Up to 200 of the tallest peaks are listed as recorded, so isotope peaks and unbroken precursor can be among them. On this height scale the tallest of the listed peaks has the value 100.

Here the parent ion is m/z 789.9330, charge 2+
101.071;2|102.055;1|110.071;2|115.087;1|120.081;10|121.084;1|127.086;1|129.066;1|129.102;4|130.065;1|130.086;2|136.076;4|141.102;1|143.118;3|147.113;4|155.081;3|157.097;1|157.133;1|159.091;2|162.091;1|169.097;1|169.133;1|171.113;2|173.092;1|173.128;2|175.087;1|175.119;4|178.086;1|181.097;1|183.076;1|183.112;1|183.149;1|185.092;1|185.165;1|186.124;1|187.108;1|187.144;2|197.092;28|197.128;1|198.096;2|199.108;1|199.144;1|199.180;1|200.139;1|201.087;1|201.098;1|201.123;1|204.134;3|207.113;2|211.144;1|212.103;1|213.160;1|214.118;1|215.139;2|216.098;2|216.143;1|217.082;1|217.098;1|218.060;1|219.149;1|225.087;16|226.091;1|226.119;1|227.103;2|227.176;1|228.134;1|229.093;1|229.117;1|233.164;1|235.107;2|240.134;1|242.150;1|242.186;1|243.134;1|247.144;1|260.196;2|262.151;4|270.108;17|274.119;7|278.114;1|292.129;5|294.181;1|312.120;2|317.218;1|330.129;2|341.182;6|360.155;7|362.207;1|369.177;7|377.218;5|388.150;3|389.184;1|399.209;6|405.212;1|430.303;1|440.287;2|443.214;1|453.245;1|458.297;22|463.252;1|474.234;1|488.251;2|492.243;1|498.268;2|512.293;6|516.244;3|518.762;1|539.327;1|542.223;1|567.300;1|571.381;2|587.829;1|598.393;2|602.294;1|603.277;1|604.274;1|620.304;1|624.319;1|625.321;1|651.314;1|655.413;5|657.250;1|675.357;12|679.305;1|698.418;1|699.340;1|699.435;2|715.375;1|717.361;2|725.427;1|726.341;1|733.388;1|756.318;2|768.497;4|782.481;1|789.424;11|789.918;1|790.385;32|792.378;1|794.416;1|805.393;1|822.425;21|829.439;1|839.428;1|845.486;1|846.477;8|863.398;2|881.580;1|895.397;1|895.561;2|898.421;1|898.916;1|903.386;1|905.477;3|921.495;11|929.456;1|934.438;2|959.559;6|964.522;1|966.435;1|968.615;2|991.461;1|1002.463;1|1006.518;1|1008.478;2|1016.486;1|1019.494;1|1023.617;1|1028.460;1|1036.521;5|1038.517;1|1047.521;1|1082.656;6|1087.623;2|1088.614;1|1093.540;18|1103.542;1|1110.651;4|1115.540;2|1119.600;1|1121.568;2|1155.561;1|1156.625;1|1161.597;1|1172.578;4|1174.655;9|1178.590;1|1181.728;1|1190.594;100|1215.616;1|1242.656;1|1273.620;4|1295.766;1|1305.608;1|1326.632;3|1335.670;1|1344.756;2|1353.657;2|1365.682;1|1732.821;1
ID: FSGLSQIM[Oxidation]QIPTLK 99%
Modifications: oxidation on M8
Monoisotopic mass: 1577.8487 Da
Matched intensity: 20%
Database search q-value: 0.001
Order not fixed by the main ion series: F1-S2, P11-T12
Fragment matches: y4 at 458.297, F immonium at 120.081, y10 at 1174.655, y7 at 846.477, b3-H2O at 274.119, y8 at 959.559, a4 at 377.218, b3 at 292.129, y1 at 147.113, y10-CH4SO at 1110.651, y1-H2O at 129.102, y9 at 1087.623, y6 at 699.435, b10 at 1121.568, y5 at 571.381, y4-H2O at 440.287, a2 at 207.113, Q immonium at 101.071, y1-NH3 at 130.086, b2 at 235.107, y2 at 260.196, b9 at 1008.478, y12 at 1344.756, y8-CH4SO at 895.561, b8-NH3 at 863.398, b4 at 405.212, b6 at 620.304, b7 at 733.388, y7-CH4SO at 782.481, QIM[Oxidation] internal at 389.184, b5 at 492.243, b2-H2O at 217.098, b5-H2O at 474.234, F immonium iso1 at 121.084, y9-CH4SO at 1023.617, b6-H2O at 602.294, b9-NH3 at 991.461, b7-H2O at 715.375, y10(2+) at 587.829, y2-H2O at 242.186, b6-NH3 at 603.277

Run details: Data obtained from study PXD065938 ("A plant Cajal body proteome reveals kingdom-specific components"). The specimen is from Nicotiana benthamiana. Recorded for this sample: material: leaf nuclear fractions and isolated Cajal bodies; extract: fluorescence-activated sorted nuclei and particles, crosslink reversed; method: label-free, Orbitrap Exploris 480, top20 HCD; pooled peak list. Proteolysis: trypsin. Fragment peaks have been charge-reduced to 1+ wherever their charge could be determined.